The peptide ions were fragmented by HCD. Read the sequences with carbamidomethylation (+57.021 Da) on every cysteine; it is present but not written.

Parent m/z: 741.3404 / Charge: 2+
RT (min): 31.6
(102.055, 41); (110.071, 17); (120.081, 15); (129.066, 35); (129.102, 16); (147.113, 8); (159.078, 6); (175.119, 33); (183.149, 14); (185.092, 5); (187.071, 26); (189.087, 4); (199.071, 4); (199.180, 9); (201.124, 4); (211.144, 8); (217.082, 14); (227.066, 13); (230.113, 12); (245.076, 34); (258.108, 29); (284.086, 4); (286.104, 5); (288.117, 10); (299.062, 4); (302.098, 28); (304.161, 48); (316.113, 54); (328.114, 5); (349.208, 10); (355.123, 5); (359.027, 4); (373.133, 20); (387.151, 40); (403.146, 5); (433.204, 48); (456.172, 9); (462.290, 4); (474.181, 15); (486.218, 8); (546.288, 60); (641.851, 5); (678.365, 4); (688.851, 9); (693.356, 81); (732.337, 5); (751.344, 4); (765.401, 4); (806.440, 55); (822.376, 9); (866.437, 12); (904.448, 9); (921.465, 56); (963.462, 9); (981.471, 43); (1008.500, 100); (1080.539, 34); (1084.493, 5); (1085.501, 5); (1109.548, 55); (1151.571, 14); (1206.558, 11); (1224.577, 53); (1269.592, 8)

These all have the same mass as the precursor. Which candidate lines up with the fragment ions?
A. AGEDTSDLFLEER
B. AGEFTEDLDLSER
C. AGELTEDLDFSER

Answer: A (AGEDTSDLFLEER). Matched b and y ions per candidate: 14 for A, 5 for B and 5 for C.

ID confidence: 99%
Peak identities: 102.055 (Imm-E); 120.081 (Imm-F); 129.066 (b2); 159.078 (int(GE-CO)); 175.119 (y1); 187.071 (int(GE)); 189.087 (int(TS)); 199.071 (int(DT-H2O)); 217.082 (int(DT)); 227.066 (int(ED-H2O)); 230.113 (a3); 245.076 (int(ED)); 258.108 (b3); 284.086 (int(GED-H2O)); 302.098 (int(GED)); 304.161 (y2); 355.123 (b4-H2O); 373.133 (b4); 403.146 (int(GEDT)); 433.204 (y3); 456.172 (b5-H2O); 474.181 (b5); 546.288 (y4); 693.356 (y5); 732.337 (precursor-H2O 2+); 806.440 (y6); 904.448 (y7-NH3); 921.465 (y7); 1008.500 (y8); 1109.548 (y9); 1206.558 (y10-H2O); 1224.577 (y10)